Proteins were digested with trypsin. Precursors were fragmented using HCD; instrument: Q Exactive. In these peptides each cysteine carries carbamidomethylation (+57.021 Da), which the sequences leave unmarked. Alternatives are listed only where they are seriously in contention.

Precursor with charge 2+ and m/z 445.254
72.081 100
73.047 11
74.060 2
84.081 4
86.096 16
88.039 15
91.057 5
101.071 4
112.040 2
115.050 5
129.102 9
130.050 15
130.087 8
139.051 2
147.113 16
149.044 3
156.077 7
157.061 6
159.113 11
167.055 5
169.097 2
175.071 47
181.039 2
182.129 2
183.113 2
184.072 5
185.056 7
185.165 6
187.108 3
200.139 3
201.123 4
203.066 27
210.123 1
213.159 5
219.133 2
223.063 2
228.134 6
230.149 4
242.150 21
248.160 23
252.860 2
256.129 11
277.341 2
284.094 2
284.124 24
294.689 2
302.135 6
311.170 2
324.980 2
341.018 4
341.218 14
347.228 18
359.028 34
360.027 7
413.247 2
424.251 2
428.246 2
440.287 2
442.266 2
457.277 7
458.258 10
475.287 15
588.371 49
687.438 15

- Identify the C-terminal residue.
  K, that is, lysine.

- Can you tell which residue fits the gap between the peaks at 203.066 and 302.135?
  The gap comes to 99.069. The residue that fits is valine (V), residue mass 99.068.

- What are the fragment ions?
  72.081 → Imm-V
74.060 → Imm-T
84.081 → Imm-K-NH3
86.096 → Imm-L/I
88.039 → a1
101.071 → Imm-Q
129.102 → y1-H2O
130.087 → y1-NH3
147.113 → y1
159.113 → internal SV-CO
169.097 → internal SV-H2O
175.071 → a2
183.113 → internal VT-H2O
185.056 → b2-H2O
185.165 → internal VL-CO
187.108 → internal SV
200.139 → internal QV-CO
201.123 → internal VT
203.066 → b2
213.159 → internal VL
228.134 → internal QV
230.149 → y2-H2O
242.150 → internal LQ
248.160 → y2
284.124 → b3-H2O
294.689 → y5^2
302.135 → b3
341.218 → internal VLQ
347.228 → y3
440.287 → internal VLQV
442.266 → internal LQVT
457.277 → y4-H2O
458.258 → y4-NH3
475.287 → y4
588.371 → y5
687.438 → y6

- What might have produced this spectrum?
  DSVLQVTK
Confidence: very strong, 99%
Next best: none close

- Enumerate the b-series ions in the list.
  b2 and b3.

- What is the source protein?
  Early nodulin-like protein 11 (ENODL11, O82227, Arabidopsis thaliana), residues 70 to 77 (shared; other genes: 9).